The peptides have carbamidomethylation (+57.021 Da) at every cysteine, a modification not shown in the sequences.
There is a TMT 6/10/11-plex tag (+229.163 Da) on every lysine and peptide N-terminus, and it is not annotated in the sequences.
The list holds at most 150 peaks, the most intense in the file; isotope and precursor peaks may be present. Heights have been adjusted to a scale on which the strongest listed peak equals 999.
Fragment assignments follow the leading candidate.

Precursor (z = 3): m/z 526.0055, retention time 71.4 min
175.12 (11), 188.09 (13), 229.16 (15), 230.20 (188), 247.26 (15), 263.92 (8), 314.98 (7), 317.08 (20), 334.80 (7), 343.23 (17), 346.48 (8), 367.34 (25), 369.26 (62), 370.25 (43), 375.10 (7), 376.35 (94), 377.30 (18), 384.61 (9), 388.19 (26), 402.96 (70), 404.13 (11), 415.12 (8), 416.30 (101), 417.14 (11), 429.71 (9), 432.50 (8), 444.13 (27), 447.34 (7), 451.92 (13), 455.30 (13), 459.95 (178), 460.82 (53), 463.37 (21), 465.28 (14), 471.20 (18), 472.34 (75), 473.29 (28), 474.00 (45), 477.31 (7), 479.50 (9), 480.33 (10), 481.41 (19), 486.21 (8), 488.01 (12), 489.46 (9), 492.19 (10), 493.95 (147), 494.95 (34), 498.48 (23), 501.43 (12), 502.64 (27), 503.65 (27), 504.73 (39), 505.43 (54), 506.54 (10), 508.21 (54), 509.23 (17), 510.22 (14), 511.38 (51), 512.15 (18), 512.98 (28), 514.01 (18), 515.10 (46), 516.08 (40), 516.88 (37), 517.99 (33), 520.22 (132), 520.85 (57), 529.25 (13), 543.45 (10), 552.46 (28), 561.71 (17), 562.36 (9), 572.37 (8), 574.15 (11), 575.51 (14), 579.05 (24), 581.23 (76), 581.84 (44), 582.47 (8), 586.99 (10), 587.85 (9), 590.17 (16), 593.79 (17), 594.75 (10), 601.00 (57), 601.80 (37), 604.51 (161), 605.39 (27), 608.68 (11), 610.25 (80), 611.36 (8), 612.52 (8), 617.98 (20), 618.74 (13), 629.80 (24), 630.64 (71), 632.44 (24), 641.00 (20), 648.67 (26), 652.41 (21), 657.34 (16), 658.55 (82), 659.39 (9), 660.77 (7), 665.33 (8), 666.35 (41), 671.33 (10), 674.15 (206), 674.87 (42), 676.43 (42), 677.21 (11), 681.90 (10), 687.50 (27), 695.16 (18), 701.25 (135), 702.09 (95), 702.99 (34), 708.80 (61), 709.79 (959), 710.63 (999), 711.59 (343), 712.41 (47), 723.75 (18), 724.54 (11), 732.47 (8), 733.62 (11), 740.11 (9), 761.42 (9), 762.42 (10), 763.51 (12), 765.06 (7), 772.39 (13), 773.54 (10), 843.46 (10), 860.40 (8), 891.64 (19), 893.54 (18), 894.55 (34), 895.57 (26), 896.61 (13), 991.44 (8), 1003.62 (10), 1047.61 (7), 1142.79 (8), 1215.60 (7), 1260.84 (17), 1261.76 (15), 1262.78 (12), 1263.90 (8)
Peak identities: 459.95 y4++, 520.22 parent-H2O+++, 416.30 b2, 376.35 y1, 658.55 b4, 581.23 y6++, 630.64 y7++, 402.96 y3++, 601.00 b7++, 511.38 b3-H2O, 367.34 y2++, 377.30 y1 isotope, 417.14 b2 isotope, 659.39 b4 isotope
Interpretation: SVIENAKK
P(correct): 90%
Calculated monoisotopic mass: 1574.9964 Da; Precursor error: -1.1 ppm; Explained intensity: 14%; Cleavages seen: 6 of 7; Taxon: Homo sapiens; Observed mass: 1574.995 Da; Stretches of unproven order: I3-E4

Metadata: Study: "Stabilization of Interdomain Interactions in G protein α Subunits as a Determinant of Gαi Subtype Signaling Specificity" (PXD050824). The sample comes from Homo sapiens. The digest was prepared with trypsin. The instrument was Orbitrap Fusion, and the fragmentation method was CID. Fragment m/z values are accurate only to about 0.5.